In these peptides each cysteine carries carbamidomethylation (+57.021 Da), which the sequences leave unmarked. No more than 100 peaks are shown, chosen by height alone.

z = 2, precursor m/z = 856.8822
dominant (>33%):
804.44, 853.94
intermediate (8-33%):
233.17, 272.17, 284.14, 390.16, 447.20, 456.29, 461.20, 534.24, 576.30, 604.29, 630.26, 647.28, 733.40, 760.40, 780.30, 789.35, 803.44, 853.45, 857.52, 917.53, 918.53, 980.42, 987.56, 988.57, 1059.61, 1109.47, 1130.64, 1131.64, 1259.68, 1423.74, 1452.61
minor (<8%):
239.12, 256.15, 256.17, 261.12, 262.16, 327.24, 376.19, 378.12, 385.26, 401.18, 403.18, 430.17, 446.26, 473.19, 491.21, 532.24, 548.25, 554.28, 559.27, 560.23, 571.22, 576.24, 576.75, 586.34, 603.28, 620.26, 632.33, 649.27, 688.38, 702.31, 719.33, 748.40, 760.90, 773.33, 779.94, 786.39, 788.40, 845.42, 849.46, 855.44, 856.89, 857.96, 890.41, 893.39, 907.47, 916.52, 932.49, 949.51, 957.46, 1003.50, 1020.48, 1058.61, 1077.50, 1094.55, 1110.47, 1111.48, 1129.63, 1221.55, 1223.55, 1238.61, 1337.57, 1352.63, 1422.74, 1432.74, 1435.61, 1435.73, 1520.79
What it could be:
- FLDDLESIMDEEEK, 0.99
PTMs: none
Formula: C73H113N15O30S
Error: -0.0 ppm
Explained intensity: 17%
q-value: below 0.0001
Precursor neutral mass: 1711.750 Da
Order not fixed by the main ion series: F1-L2, E11-K14
What each peak is:
233.17  a2
376.19  b3
447.20  y7^2
491.21  b4
534.24  y4
649.27  y5
780.30  y6
856.89  parent^2
893.39  y7
980.42  y8
1109.47  y9
1110.47  y9 M+1
1111.48  y9 M+2
1337.57  y11
1452.61  y12

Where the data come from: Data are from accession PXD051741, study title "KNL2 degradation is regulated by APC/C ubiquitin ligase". Taxonomy: Arabidopsis thaliana. Recorded for this sample: extract: IgG bead affinity purification, in-gel tryptic digest. The proteins were cleaved with trypsin. Spectra were acquired on maXis.